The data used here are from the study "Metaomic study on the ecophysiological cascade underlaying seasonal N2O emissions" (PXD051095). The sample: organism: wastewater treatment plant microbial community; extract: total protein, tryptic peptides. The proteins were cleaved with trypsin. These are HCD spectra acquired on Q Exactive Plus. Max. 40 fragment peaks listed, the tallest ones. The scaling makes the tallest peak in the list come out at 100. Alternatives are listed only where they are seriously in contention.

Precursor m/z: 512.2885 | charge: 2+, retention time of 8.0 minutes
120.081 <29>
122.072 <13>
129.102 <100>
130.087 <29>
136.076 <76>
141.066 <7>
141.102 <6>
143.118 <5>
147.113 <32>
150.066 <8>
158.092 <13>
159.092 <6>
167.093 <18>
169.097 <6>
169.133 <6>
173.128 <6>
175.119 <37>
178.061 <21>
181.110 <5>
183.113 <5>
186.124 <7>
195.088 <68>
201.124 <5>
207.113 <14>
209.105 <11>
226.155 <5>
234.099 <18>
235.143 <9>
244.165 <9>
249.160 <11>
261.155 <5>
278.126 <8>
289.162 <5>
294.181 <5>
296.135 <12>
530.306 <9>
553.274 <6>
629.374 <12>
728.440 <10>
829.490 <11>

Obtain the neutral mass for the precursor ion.
That works out to 1022.562 Da: (m/z − 1.00728) × 2.

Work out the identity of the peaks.
175.12 = y1 +R | 289.16 = y3 +GG | 530.31 = y6 +AGL | 629.37 = y7 +V | 728.44 = y8 +V | 829.49 = y9 +T | 195.09 = b2 +GH | 296.14 = b3 +T | 158.09 = y1-NH3 | 278.13 = b3-H2O | 167.09 = a2

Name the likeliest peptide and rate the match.
  GHTVVAGLGGR: 99%

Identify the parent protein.
Pyruvate:ferredoxin oxidoreductase, alpha subunit (ACCUM_3592, A0A5S4ENP0, Candidatus Accumulibacter), residues 343 to 353; the same sequence is also encoded elsewhere (other genes: 1).

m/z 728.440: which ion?
That peak, m/z 728.440, is y8: the last 8 residues (VVAGLGGR), charge 1+.

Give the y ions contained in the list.
y1, y3, y6, y7, y8 and y9.

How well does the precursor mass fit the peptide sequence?
Calculated m/z: 512.2883; error: +0.3 ppm.